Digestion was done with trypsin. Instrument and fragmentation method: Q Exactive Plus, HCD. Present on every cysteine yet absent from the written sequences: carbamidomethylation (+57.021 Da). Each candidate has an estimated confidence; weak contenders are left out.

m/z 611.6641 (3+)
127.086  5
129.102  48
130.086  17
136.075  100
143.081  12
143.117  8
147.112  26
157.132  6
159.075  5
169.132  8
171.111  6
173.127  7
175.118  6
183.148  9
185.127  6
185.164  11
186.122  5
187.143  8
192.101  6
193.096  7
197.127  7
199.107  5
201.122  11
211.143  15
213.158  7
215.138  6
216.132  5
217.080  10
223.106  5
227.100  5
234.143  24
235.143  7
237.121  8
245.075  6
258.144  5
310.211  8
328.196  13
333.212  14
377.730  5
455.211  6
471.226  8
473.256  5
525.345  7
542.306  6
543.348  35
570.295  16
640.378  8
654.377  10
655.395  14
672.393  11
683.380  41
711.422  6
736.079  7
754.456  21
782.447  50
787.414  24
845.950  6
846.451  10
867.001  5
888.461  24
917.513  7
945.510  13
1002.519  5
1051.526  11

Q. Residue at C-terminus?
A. Lysine, written K.

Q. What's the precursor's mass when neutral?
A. 1831.970 Da; that is (m/z − 1.00728) times 3.

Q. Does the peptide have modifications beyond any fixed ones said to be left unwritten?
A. No, none.

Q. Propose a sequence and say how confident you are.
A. AADGRVLVYTDEPLVSK
Confidence in the match: 0.99
Alternatives: nothing close

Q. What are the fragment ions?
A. y1 (147.112), y2 (234.143), y3 (333.212), y5 (543.348), y6 (672.393), y7 (787.414), y8 (888.461), y9 (1051.526), y15^2 (845.950), b2 (143.081), b5 (471.226), b6 (570.295), b7 (683.380), b8 (782.447), b9 (945.510), b9^2 (473.256), y1-H2O (129.102), y1-NH3 (130.086), y2-H2O (216.132), y4-NH3^2 (215.138), y6-H2O (654.377), a8 (754.456), a9 (917.513), internal PL-CO (183.148), internal VL-CO (185.164), internal EP-CO (199.107), internal PL (211.143), internal VL (213.158), internal TD (217.080), internal EP (227.100), internal DE (245.075), internal PLV (310.211), internal DEPL (455.211), imm. Y (136.075), y15^2 iso1 (846.451)

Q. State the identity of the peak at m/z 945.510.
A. You are looking at b9 at m/z 945.510, which corresponds to the first 9 residues (AADGRVLVY), charge 1+.

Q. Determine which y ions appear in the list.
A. y1, y2, y3, y5, y6, y7, y8, y9 and y15.